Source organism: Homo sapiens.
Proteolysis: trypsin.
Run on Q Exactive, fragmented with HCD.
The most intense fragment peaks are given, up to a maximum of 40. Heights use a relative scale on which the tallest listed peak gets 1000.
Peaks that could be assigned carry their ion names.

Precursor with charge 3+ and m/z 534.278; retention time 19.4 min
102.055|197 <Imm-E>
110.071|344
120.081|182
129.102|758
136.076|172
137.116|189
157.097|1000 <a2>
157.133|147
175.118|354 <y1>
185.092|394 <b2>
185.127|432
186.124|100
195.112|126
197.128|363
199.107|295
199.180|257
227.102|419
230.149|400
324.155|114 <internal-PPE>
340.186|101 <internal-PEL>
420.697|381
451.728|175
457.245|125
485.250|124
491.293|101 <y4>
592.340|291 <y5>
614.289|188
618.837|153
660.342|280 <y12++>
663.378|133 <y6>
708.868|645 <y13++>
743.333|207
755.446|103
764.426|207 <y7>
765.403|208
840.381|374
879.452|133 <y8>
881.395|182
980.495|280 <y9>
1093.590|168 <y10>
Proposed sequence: SPPPELTDTATSTKR (99%)
Theoretical neutral mass: 1599.8104 Da
Bonds covered: 10 of 14
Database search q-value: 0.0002
Protein match: Proliferation marker protein Ki-67 (MKI67, P46013)
Residues: 2588-2602
Taxon: Homo sapiens
Observed mass: 1599.812 Da
Residues the ladder does not order: S1-P2, P4-E5, S12-K14